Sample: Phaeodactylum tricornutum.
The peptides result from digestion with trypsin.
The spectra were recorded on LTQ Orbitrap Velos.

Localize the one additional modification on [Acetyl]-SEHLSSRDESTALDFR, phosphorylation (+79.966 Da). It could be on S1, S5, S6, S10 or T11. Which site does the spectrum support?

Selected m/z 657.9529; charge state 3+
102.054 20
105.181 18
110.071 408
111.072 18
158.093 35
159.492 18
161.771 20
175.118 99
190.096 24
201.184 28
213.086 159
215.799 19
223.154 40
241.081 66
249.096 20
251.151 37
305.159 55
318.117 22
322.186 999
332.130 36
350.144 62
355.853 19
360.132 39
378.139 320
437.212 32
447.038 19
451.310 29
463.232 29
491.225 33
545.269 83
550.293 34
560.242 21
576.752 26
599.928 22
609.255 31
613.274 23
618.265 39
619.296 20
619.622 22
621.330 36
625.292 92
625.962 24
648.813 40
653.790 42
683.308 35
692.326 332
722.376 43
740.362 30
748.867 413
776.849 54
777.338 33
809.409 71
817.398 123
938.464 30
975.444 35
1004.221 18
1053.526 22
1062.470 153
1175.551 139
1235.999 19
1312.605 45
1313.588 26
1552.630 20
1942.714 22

Fits S1, not S5: y12^2+ at 692.326, y13^2+ at 748.867 and y14^2+ at 817.398. Looking at y12^2+ at 692.326, y13^2+ at 748.867 and y14^2+ at 817.398, the match is with S1, not with S6. y12^2+ at 692.326, y13^2+ at 748.867 and y14^2+ at 817.398 can be explained by S1 but not by S10. The site is S1: [Acetyl]-S[Phospho]EHLSSRDESTALDFR.

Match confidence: 99%
Fragment ions: 102.054 (imm E) | 110.071 (imm H) | 158.093 (y1-NH3) | 175.118 (y1) | 223.154 (internal-HL-CO) | 241.081 (b2-H3PO4) | 251.151 (internal-HL) | 305.159 (y2-NH3) | 322.186 (y2) | 378.139 (b3-H3PO4) | 437.212 (y3) | 491.225 (b4-H3PO4) | 545.269 (y14^3+) | 550.293 (y4) | 576.752 (b10-H3PO4^2+) | 621.330 (y5) | 625.292 (p-H3PO4^3+) | 648.813 (y11^2+) | 683.308 (y12-H2O^2+) | 692.326 (y12^2+) | 722.376 (y6) | 740.362 (y13-NH3^2+) | 748.867 (y13^2+) | 776.849 (b14-H3PO4^2+) | 809.409 (y7) | 817.398 (y14^2+) | 938.464 (y8)